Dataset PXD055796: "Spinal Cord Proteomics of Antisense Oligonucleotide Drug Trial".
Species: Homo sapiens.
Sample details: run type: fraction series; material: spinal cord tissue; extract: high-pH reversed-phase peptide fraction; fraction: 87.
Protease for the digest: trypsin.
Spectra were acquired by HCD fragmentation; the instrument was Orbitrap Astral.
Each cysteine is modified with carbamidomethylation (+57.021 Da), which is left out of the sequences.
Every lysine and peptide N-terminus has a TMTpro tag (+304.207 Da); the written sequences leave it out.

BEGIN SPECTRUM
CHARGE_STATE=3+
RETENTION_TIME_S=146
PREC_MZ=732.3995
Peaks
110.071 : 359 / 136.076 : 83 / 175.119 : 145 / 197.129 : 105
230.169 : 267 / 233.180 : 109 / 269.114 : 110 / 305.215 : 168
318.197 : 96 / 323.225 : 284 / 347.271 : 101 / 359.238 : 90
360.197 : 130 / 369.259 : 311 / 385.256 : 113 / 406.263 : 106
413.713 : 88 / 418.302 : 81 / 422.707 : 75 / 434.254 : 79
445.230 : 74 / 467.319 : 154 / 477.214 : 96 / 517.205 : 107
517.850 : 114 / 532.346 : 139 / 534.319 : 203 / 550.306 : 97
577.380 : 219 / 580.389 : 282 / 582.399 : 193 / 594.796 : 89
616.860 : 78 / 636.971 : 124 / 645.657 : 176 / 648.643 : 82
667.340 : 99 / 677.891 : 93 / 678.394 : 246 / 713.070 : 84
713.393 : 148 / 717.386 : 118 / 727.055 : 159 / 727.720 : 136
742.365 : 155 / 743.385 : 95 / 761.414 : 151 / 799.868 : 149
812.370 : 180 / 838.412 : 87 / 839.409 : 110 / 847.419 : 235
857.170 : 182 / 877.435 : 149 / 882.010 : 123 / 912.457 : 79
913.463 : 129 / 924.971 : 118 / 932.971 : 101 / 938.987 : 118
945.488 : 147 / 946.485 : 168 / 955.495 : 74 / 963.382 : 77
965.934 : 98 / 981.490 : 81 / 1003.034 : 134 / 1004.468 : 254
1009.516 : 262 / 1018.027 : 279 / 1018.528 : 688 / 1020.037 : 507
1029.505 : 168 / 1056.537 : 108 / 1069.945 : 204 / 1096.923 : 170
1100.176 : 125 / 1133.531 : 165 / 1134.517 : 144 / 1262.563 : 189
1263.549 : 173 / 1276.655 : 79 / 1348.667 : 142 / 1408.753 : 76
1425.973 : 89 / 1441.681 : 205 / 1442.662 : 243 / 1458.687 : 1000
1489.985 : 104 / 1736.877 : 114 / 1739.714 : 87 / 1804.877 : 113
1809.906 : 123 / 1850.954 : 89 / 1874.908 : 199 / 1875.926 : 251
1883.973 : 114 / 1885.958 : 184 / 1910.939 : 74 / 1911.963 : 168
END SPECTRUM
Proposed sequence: KPVEEYANCHLAR, 99%
Elemental formula: C84[13C]14H157N23[15N]4O27S
Theoretical neutral mass: 2194.1814 Da
Precursor error: -2.2 ppm
Share of listed intensity explained: 19%
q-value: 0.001
Taxon: Homo sapiens
Neutral mass: 2194.177 Da
Order not shown by the fragments: P2-V3, A7-H10, L11-A12
Fragment ions: H immonium 110.071, Y immonium 136.076, y1 175.119, tag ion 305.215, y3 359.238, b1^2 369.259, b3^2 467.319, b6^2 677.891, y8 1004.468, y9 1133.531, y10 1262.563, y12 1458.687